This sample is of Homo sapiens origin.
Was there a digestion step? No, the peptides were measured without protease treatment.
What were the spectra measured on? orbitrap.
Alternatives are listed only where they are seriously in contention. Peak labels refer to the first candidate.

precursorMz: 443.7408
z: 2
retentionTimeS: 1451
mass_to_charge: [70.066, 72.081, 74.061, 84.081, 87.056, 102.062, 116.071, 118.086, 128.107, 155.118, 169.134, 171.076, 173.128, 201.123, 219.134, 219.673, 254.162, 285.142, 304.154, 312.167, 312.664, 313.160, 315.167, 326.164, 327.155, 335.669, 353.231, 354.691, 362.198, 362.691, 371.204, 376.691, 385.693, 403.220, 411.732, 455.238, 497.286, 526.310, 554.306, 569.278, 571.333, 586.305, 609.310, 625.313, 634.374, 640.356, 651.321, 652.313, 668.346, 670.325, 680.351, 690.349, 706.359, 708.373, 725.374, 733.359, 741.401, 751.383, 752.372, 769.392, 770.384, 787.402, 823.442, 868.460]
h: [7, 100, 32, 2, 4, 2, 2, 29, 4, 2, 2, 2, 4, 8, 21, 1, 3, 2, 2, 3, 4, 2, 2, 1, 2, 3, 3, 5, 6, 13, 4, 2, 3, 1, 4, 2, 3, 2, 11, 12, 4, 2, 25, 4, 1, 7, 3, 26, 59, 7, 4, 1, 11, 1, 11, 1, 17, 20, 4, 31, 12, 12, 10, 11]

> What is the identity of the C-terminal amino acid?
The residue is valine (V).

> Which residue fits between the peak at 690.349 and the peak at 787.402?
The difference is 97.053, which corresponds to proline (P), residue mass 97.053.

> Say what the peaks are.
y1: 118.09
y2: 219.13
y7: 690.35
y8: 787.40
b3: 353.23
b5: 497.29
b6: 554.31
b7: 668.35
b8: 769.39
y2-H2O: 201.12
y3-H2O: 315.17
y8-NH3: 770.38
y8-NH3^2: 385.69
b7-NH3: 651.32
b7-NH3^2: 326.16
b8-H2O: 751.38
b8-NH3: 752.37
b8-NH3^2: 376.69
a2: 169.13
a6: 526.31
a7: 640.36
a8: 741.40
PR internal: 254.16
PRGSG internal: 455.24
PRGSGN internal: 569.28
Imm-P: 70.07
Imm-V: 72.08
Imm-T: 74.06
Imm-N: 87.06

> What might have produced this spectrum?
VPRGSGNTV
Confidence in the match: 0.99

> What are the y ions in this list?
y1, y2, y7 and y8.

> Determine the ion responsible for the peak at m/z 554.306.
Ion b6 is the peak at m/z 554.306: the first 6 residues (VPRGSG), charge 1+.

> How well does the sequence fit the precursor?
With a calculated m/z of 443.7407, the error comes to +0.2 ppm.